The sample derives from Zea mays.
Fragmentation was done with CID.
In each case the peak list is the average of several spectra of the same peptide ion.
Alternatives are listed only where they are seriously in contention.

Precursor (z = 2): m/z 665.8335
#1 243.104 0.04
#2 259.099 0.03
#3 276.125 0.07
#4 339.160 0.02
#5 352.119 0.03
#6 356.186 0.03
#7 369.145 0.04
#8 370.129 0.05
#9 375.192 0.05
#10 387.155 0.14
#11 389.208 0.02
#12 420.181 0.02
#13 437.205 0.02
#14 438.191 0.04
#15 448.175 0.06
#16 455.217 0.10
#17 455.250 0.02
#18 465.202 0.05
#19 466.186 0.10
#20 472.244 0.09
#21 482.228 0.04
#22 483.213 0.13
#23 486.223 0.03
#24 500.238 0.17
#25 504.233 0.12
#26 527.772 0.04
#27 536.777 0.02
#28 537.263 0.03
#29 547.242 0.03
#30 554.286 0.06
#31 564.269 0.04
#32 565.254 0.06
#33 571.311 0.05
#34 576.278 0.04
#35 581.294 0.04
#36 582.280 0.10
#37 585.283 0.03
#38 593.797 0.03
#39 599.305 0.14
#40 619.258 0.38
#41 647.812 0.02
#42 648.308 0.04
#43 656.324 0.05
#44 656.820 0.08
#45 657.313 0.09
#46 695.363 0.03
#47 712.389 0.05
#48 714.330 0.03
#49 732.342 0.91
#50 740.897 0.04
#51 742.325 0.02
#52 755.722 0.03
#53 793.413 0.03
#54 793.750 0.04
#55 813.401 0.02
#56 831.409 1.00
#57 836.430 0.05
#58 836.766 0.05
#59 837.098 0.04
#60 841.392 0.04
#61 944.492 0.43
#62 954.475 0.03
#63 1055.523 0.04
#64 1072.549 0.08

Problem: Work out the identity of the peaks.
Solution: 375.19 = y3 +AER; 504.23 = y4 +E; 619.26 = y5 +D; 732.34 = y6 +I; 831.41 = y7 +V; 944.49 = y8 +L; 1072.55 = y9 +Q; 536.78 = y9++; 593.80 = y10++ +N; 259.10 = b3 +GSN; 387.16 = b4 +Q; 500.24 = b5 +L; 599.31 = b6 +V; 712.39 = b7 +I; 486.22 = y4-H2O; 714.33 = y6-H2O; 813.40 = y7-H2O; 1055.52 = y9-NH3; 527.77 = y9-H2O++; 585.28 = y10-NH3++; 369.15 = b4-H2O; 370.13 = b4-NH3; 482.23 = b5-H2O; 483.21 = b5-NH3; 581.29 = b6-H2O; 582.28 = b6-NH3; 695.36 = b7-NH3; 472.24 = a5; 571.31 = a6; 656.82 = p-H2O++; 657.31 = p-NH3++; 243.10 = int(NQ); 356.19 = int(NQL); 455.25 = int(NQLV)

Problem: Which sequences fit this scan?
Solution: GSNQLVIDEAER
Confidence in the match: high, 99%

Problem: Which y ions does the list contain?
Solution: y3, y4, y5, y6, y7, y8, y9 and y10.